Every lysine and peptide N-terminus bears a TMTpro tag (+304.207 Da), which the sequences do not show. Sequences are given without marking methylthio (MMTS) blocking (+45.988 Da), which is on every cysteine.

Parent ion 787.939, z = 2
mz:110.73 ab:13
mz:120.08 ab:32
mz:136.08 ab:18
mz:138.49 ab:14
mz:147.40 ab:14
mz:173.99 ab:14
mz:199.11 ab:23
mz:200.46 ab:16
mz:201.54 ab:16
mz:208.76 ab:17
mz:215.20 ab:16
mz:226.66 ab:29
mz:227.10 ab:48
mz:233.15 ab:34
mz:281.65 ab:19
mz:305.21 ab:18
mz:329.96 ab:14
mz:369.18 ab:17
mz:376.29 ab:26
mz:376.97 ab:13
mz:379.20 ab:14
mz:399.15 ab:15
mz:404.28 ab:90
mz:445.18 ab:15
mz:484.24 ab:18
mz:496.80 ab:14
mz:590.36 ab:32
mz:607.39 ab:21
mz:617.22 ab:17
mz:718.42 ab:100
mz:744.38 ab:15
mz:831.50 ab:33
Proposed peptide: none found
Precursor neutral mass: 1573.863 Da

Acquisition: The sample derives from Homo sapiens. Experimental condition: strain: LNCaP; material: nuclear lysate. Digestion: trypsin. Peptides were fragmented with HCD and the spectra were recorded on Orbitrap Exploris 480.